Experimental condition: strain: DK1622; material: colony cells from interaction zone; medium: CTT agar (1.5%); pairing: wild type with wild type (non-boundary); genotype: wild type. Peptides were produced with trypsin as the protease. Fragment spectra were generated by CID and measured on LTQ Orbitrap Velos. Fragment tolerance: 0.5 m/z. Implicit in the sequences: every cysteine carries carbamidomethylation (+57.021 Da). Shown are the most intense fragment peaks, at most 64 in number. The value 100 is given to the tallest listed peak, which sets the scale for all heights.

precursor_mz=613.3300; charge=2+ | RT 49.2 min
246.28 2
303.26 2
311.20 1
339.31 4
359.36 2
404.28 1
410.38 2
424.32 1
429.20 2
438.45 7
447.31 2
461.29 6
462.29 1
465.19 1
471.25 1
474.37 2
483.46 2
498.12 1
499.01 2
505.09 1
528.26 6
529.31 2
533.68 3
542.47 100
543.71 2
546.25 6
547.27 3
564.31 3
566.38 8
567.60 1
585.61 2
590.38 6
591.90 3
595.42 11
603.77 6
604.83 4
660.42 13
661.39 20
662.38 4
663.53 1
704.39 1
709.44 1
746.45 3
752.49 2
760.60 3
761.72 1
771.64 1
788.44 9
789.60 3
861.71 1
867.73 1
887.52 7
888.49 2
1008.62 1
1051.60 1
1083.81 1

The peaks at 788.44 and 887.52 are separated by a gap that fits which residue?
The residue matching the gap of 99.08 is valine (V), residue mass 99.07.

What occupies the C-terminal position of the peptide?
It is arginine (R).

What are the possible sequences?
AAPVVQGEDLAR (near certain, 99%)

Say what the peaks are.
m/z 542.47: y10++
m/z 660.42: y6
m/z 595.42: a7
m/z 788.44: y7
m/z 566.38: b6
m/z 438.45: b5
m/z 887.52: y8
m/z 339.31: b4
m/z 789.60: y7 isotope
m/z 474.37: y4
m/z 888.49: y8 isotope

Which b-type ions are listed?
b4, b5 and b6.